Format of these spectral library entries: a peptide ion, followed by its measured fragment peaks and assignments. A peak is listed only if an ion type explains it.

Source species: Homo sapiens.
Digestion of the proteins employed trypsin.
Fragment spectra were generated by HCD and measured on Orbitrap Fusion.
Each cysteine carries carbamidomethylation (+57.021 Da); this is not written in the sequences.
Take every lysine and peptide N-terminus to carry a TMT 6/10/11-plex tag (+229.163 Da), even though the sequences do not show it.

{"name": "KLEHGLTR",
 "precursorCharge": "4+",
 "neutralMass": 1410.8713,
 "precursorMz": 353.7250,
 "x": [158.092,175.118,214.632,230.169,259.140,276.165,292.169,322.877,350.760,389.251,415.280,429.252,446.270,512.323,583.334],
 "relInt": [11,31,5,89,16,19,9,10,23,13,100,7,55,7,7],
 "ion": ["y1-NH3+","y1+","y4-H2O++","cleaved tag","y2-NH3+","y2+","y5++","b4+++","b2++","y3+","b3++","y4-NH3+","y4+","b5++","y5+"]}
Estimated probability: 0.99

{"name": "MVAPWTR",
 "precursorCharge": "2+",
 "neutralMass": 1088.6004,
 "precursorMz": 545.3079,
 "x": [158.092,159.091,175.118,230.170,259.139,276.166,333.215,361.209,385.186,460.279,503.321,531.316,542.271,613.314,630.338,729.403,786.450,814.447],
 "relInt": [13,27,52,100,8,4,9,18,4,23,4,53,20,4,9,14,9,6],
 "ion": ["y1-NH3+","Imm-W","y1+","cleaved tag","y2-NH3+","y2+","a1+","b1+","PWT internal","b2+","a3+","b3+","y4-NH3+","y5-NH3+","y5+","y6+","a5+","b5+"]}
Estimated probability: 0.90

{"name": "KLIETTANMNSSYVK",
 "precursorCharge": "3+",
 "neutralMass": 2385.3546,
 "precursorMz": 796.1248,
 "x": [136.075,186.087,202.082,218.095,230.170,246.090,294.217,350.759,376.275,407.301,471.821,475.343,513.340,522.345,563.863,572.869,587.427,599.383,608.387,638.406,656.408,656.902,665.409,700.513,725.438,730.931,779.445,787.951,790.452,794.460,812.467,822.457,908.494,909.483,914.639,926.513,942.637,1040.531,1043.686,1057.549,1126.724,1144.738,1154.568,1171.585,1215.767,1242.640,1329.812],
 "relInt": [17,5,7,7,75,10,11,27,100,29,57,70,12,53,35,78,18,28,61,45,4,6,99,15,49,15,8,12,7,4,46,8,5,9,4,46,22,4,15,15,6,12,5,15,11,8,17],
 "ion": ["Imm-Y","AN internal","NS internal","NM-CO internal","cleaved tag","NM internal","b1++","b2++","y1+","b3++","b4++","y2+","b5-H2O++","b5++","b6-H2O++","b6++","b1+","b7-H2O++","b7++","y3+","b8-H2O++","b8-NH3++","b8++","b2+","y4+","b9++","b10-NH3++","b10++","p-NH3+++","y5-H2O+","y5+","b11-H2O++","y6-H2O+","y6-NH3+","a4+","y6+","b4+","y7-NH3+","b5+","y7+","b6-H2O+","b6+","y8-NH3+","y8+","b7+","y9+","b8+"]}
Estimated probability: 0.99

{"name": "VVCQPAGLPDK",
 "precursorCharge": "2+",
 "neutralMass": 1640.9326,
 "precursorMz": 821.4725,
 "x": [226.118,230.169,289.095,301.243,329.238,339.204,376.274,400.311,428.306,473.288,491.298,560.344,688.400,701.442,716.392,758.464,813.450,829.498,884.484,926.549,941.509,1037.576,1054.590,1214.625,1266.662,1296.664,1313.708],
 "relInt": [4,100,3,24,36,2,54,3,22,3,3,7,14,5,27,8,3,3,6,27,13,5,15,5,5,11,4],
 "ion": ["QP internal","cleaved tag","CQ internal","a1+","b1+","PAGL internal","y1+","a2+","b2+","y2-H2O+","y2+","a3+","a4+","y4+","b4+","y5+","b5+","y6+","b6+","y7+","b7+","b8-NH3+","b8+","y9+","b10+","y10-NH3+","y10+"]}
Estimated probability: 0.99

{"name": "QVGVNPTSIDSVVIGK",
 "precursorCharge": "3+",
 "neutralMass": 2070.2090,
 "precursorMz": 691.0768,
 "x": [230.169,298.140,316.149,358.228,376.274,416.270,433.296,440.268,457.294,546.379,585.388,613.385,645.448,727.427,744.514,831.539,925.531,946.578,994.552,1012.558],
 "relInt": [51,5,4,11,36,6,89,54,9,61,6,37,51,100,5,6,13,8,16,11],
 "ion": ["cleaved tag","SID-H2O internal","SID internal","b1+","y1+","y2-NH3+","y2+","b2-NH3+","b2+","y3+","a4+","b4+","y4+","b5+","y5+","y6+","b7+","y7+","b8-H2O+","b8+"]}
Estimated probability: 0.99